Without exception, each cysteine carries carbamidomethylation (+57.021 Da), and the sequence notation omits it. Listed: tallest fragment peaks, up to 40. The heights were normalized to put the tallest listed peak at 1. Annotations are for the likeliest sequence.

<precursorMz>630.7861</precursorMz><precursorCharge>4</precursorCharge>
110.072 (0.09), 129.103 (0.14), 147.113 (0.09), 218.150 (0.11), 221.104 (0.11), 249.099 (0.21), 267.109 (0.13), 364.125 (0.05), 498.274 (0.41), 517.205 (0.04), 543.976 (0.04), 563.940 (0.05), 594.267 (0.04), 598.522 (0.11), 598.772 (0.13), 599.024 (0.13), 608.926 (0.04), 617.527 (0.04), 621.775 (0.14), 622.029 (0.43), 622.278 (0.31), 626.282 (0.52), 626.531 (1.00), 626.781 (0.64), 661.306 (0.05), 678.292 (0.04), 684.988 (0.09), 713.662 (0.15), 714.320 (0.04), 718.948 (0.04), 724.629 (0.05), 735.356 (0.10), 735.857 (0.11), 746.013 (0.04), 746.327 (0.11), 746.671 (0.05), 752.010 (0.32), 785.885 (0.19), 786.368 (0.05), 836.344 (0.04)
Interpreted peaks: 147.113 -> y1 +K | 218.150 -> y2 +A | 498.274 -> y9^2+ | 735.356 -> y14^2+ | 785.885 -> y15^2+ +T | 713.662 -> y21^3+ | 752.010 -> y22^3+ +D | 598.522 -> y23^4+ +H | 267.109 -> b2 +EH | 129.103 -> y1-H2O | 249.099 -> b2-H2O | 364.125 -> b3-H2O | 517.205 -> b10-H2O^2+ | 626.282 -> prec-H2O^4+ | 626.531 -> prec-NH3^4+ | 110.072 -> H immonium | 598.772 -> y23^4+ isotope | 599.024 -> y23^4+ 2nd isotope | 626.781 -> prec-NH3^4+ isotope | 735.857 -> y14^2+ isotope
Hits:
#1 EHDSAEGSHTSGQSN[+0.9840]GRDHQALAK, 0.90
Precursor mass error: +5.2 ppm
Matched intensity: 72%
Protein match: Protein argonaute-2 (AGO2, Q9UKV8)
Residues: 821-844
Organism: Homo sapiens
Residues the ladder does not order: S4-H9, S11-N15, G16-L22

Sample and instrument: The sample was taken from Homo sapiens. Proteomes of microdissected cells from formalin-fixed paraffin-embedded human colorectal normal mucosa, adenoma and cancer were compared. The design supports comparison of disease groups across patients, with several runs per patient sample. Digested with trypsin. Fragmentation: HCD.